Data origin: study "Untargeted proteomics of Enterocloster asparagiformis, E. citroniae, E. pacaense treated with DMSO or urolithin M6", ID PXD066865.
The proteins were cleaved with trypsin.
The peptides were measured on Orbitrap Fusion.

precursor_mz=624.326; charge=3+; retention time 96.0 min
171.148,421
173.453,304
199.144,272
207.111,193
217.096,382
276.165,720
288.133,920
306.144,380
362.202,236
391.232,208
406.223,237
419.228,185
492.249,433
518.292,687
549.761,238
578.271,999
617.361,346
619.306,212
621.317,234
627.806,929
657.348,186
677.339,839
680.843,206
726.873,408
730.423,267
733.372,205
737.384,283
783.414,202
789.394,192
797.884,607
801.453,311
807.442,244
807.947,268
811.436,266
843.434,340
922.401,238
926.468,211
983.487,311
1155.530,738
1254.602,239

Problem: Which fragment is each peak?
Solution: y13^2 (578.271), b13^2 (627.806), b3-H2O (288.133), b14^2 (677.339), y13 (1155.530), b5 (518.292), y11^2 (492.249), internal-VV-CO (171.148), y16^2 (726.873), b2-H2O (217.096), b3 (306.144), b6 (617.361), y11 (983.487), y8-NH3 (737.384), internal-VV (199.144), y9 (811.436), b13 (1254.602), y12^2 (549.761), y9^2 (406.223), y4 (362.202), y10 (926.468), a4 (391.232), y17^2 (783.414), a2 (207.111), b4 (419.228)

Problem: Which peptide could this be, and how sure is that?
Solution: FSALVVVGDGN(+0.98)GHVGVGTGK - high

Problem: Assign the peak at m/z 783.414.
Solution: m/z: 783.414 | Ion: y17^2 | Description: the last 17 residues (LVVVGDGNGHVGVGTGK), charge 2+

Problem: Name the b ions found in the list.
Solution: b3, b4, b5, b6, b13 and b14.

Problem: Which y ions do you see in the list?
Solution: y4, y9, y10, y11, y12, y13, y16 and y17.